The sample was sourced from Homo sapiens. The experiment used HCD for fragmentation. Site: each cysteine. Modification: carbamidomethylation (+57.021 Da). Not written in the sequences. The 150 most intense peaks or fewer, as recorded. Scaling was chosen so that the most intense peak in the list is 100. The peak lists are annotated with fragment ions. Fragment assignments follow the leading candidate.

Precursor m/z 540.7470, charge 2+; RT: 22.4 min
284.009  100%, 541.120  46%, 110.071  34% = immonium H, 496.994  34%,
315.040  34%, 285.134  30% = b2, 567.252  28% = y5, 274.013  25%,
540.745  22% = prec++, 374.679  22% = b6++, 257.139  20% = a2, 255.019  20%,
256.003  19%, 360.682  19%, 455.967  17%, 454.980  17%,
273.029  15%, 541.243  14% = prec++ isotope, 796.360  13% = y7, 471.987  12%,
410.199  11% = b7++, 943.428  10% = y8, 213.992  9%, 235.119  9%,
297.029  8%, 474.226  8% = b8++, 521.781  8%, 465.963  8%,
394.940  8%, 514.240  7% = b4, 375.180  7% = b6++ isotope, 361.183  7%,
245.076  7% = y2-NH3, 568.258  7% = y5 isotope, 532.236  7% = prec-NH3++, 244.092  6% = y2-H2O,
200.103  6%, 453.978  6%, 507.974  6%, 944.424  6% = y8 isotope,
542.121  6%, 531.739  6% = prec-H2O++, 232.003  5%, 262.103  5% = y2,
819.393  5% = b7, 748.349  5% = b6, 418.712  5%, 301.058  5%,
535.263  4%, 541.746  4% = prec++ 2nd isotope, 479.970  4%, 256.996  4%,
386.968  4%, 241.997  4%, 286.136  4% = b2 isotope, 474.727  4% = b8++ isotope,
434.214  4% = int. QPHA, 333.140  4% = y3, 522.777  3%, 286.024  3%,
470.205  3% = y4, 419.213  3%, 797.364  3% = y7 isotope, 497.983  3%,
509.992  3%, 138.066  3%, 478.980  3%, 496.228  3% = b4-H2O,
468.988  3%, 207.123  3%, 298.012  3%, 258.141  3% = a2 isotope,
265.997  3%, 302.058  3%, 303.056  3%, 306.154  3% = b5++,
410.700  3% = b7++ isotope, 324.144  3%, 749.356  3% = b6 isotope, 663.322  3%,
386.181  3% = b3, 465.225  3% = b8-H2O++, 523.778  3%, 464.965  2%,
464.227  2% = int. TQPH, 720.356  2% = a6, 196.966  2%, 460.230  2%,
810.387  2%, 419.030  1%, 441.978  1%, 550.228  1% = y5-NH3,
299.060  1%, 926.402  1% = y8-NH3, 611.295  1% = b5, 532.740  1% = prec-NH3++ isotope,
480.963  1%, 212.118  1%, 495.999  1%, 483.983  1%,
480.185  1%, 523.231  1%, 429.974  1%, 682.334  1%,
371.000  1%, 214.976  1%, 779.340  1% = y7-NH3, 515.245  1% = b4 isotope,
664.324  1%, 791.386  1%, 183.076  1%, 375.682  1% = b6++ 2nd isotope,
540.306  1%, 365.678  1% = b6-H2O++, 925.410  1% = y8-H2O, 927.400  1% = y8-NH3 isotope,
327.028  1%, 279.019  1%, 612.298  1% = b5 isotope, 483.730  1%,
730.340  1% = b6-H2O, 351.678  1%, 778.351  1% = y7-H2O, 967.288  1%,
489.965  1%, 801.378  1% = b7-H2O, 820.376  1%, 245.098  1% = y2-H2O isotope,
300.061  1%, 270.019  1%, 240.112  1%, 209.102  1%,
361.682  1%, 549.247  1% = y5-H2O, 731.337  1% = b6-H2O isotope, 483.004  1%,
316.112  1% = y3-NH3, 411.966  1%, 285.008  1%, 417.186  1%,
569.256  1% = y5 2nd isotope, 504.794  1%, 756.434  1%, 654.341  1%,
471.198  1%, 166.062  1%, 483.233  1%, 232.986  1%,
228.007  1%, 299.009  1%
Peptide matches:
1. HFTQPHAQD	99%
Modifications: none
Elemental formula: C47H65N15O15
Calculated mass: 1079.4785 Da
Protein: Malonate--CoA ligase ACSF3, mitochondrial (ACSF3, Q4G176)
Precursor neutral mass: 1079.479 Da
Order taken from the database: none